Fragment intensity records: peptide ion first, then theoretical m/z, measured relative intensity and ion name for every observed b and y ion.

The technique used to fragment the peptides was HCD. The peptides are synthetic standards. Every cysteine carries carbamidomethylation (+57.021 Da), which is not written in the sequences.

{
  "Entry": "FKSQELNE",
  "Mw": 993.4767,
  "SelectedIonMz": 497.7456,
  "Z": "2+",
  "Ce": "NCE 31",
  "m_z": [148.060,262.103,276.171,310.656,367.198,491.261,620.304,733.388,847.416],
  "abundance": [999,889,579,200,120,170,669,500,370],
  "annotation": ["y1","y2","b2","b5^2","b6^2","b4","b5","b6","y7"]
}

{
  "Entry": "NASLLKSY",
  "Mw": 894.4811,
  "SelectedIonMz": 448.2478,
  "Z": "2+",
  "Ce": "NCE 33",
  "m_z": [182.081,186.087,269.113,273.119,312.192,386.203,397.208,499.287,510.292,623.376,710.408,714.414,781.445],
  "abundance": [589,749,270,110,50,20,999,20,599,200,370,30,40],
  "annotation": ["y1","b2","y2","b3","y5^2","b4","y3","b5","y4","y5","y6","b7","y7"]
}

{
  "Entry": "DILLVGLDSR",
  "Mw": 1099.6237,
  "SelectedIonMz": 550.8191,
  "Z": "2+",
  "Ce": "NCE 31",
  "m_z": [175.119,229.118,262.151,323.680,342.202,377.178,380.222,436.764,455.286,490.262,547.283,554.355,611.376,646.352,759.436,872.520],
  "abundance": [40,739,330,30,929,70,10,20,280,90,999,40,20,989,539,300],
  "annotation": ["y1","b2","y2","y6^2","b3","y3","y7^2","y8^2","b4","y4","y5","b5","b6","y6","y7","y8"]
}

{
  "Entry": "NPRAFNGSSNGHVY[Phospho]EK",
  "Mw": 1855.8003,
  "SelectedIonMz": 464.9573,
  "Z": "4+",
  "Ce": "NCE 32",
  "m_z": [147.113,220.124,276.155,293.658,368.204,378.160,406.671,439.241,463.692,507.208,519.185,550.724,579.235,581.593,586.310,618.253,620.284,636.256,700.353,755.312,757.374,812.334,926.377,1013.409],
  "abundance": [430,80,130,100,130,270,370,340,310,999,729,480,539,310,460,819,70,120,70,210,80,320,100,120],
  "annotation": ["y1","b4^2","y2","b5^2","b3","y5^2","y6^2","b4","y7^2","y8^2","y3","y9^2","y10^2","y15^3","b5","y4","b12^2","y11^2","b6","y5","b7","y6","y7","y8"]
}

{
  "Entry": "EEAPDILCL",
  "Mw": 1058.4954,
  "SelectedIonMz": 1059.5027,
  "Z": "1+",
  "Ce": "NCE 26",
  "m_z": [259.092,292.133,330.130,405.217,518.301,542.209,655.293,730.380,768.377,801.417,928.408],
  "abundance": [20,110,70,130,30,90,619,999,729,330,270],
  "annotation": ["b2","y2","b3","y3","y4","b5","b6","y6","b7","y7","b8"]
}

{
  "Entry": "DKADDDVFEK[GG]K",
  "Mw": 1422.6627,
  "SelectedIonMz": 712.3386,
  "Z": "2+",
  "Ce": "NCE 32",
  "m_z": [147.113,244.129,315.166,389.251,430.193,518.293,545.220,654.825,665.362,759.316,764.430,879.457,994.484,1035.427,1109.511,1180.548],
  "abundance": [210,340,330,909,270,330,220,310,490,130,370,260,320,120,619,999],
  "annotation": ["y1","b2","b3","y2","b4","y3","b5","y10^2","y4","b7","y5","y6","y7","b9","y8","y9"]
}

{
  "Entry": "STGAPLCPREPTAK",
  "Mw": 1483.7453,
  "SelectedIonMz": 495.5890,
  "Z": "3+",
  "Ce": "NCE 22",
  "m_z": [189.087,246.108,317.146,416.250,479.742,584.811,620.329,648.840,699.364,798.447],
  "abundance": [170,50,60,10,10,649,70,999,20,10],
  "annotation": ["b2","b3","b4","y4","y8^2","y10^2","y11^2","y12^2","y13^2","y7"]
}

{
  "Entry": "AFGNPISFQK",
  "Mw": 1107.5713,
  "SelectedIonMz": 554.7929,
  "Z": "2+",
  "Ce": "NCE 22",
  "m_z": [147.113,219.113,275.171,276.134,360.208,390.177,417.229,422.240,445.740,487.230,509.272,519.274,600.314,622.356,687.346,719.409,833.452,890.473,962.473],
  "abundance": [70,450,40,110,160,380,50,60,60,20,190,170,60,50,10,999,120,929,40],
  "annotation": ["y1","b2","y2","b3","y6^2","b4","y7^2","y3","y8^2","b5","y4","y9^2","b6","y5","b7","y6","y7","y8","b9"]
}

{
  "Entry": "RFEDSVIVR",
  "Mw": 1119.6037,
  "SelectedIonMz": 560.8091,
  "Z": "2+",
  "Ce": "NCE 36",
  "m_z": [175.119,274.187,304.177,387.271,433.219,486.340,548.246,573.372,635.278,688.399,734.347,817.441,847.431,946.499,964.510],
  "abundance": [999,70,40,50,120,40,709,889,250,220,629,240,539,200,440],
  "annotation": ["y1","y2","b2","y3","b3","y4","b4","y5","b5","y6","b6","y7","b7","b8","y8"]
}

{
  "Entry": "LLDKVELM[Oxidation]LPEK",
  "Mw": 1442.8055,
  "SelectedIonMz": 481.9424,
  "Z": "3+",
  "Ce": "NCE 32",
  "m_z": [147.113,187.108,227.175,276.155,342.202,373.208,470.297,479.768,486.292,551.812,609.326,633.328,665.868,698.408,746.412,875.454,958.528,974.523,1102.618,1217.645],
  "abundance": [210,20,180,80,60,999,30,20,320,300,470,230,330,150,270,729,80,589,50,20],
  "annotation": ["y1","y3^2","b2","y2","b3","y3","b4","b8^2","y4","y9^2","y10^2","y5","y11^2","b6","y6","y7","b8","y8","y9","y10"]
}

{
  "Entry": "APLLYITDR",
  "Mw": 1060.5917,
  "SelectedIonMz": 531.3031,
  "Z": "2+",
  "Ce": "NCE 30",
  "m_z": [169.097,175.119,282.181,391.194,395.265,495.785,504.278,558.329,667.341,780.425,893.509,990.562],
  "abundance": [360,90,380,120,170,569,360,50,999,749,509,40],
  "annotation": ["b2","y1","b3","y3","b4","y8^2","y4","b5","y5","y6","y7","y8"]
}

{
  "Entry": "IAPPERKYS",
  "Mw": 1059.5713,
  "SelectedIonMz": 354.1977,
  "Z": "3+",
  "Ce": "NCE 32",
  "m_z": [106.050,185.128,269.113,390.206,397.208,438.732,553.309,682.352,779.405,876.457],
  "abundance": [30,60,20,260,20,240,60,100,999,20],
  "annotation": ["y1","b2","y2","y6^2","y3","y7^2","y4","y5","y6","y7"]
}

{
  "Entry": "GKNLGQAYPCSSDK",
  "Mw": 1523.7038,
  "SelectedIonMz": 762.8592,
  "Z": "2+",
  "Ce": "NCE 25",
  "m_z": [147.113,186.124,262.140,300.167,349.172,413.251,436.204,470.272,596.234,598.331,669.368,670.301,689.806,693.287,734.348,832.431,856.351,927.388,1055.446,1089.515,1112.468,1176.547,1225.552,1263.579,1339.595,1378.606],
  "abundance": [90,250,40,130,60,230,70,80,30,110,140,70,10,999,50,420,330,320,120,40,609,30,190,20,240,80],
  "annotation": ["y1","b2","y2","b3","y3","b4","y4","b5","y5","b6","b7","y12^2","b13^2","y6","y13^2","b8","y7","y8","y9","b10","y10","b11","y11","b12","y12","b13"]
}